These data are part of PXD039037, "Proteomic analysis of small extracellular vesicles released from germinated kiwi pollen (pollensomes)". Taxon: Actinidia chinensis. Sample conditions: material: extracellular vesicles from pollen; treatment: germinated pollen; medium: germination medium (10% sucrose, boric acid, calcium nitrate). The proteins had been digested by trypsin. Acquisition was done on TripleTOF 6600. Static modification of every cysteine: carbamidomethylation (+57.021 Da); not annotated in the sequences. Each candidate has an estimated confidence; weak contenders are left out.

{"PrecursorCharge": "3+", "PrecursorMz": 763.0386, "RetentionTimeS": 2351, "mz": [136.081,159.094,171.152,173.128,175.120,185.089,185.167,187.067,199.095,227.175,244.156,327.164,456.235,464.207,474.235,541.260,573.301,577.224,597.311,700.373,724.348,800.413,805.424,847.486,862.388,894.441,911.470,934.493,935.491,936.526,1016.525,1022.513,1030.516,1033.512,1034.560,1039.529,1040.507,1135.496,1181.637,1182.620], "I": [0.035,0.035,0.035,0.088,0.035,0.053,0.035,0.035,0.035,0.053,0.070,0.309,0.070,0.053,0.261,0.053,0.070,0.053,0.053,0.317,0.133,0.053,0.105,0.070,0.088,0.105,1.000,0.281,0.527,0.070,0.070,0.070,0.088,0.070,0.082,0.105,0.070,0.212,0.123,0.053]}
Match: DADGFATAISDALQPNPNSNLR
Conf.: 90%
Competing matches: none in contention
Formula: C96H151N29O36; Calculated mass: 2286.0877 Da; Bonds covered: 8 of 21; Organism: Actinidia chinensis; Precursor neutral mass: 2286.094 Da; Stretches of unproven order: D1-A6, A8-I9, S10-A12, P15-N16, P17-L21
Annotated peaks:
* 175.120 = y1 +R
* 700.373 = y6
* 911.470 = y8 +PN
* 456.235 = y8++
* 1039.529 = y9 +Q
* 805.424 = y15++
* 577.224 = b6
* 862.388 = b9 +TAI
* 1135.496 = b12 +SDA
* 894.441 = y8-NH3
* 1022.513 = y9-NH3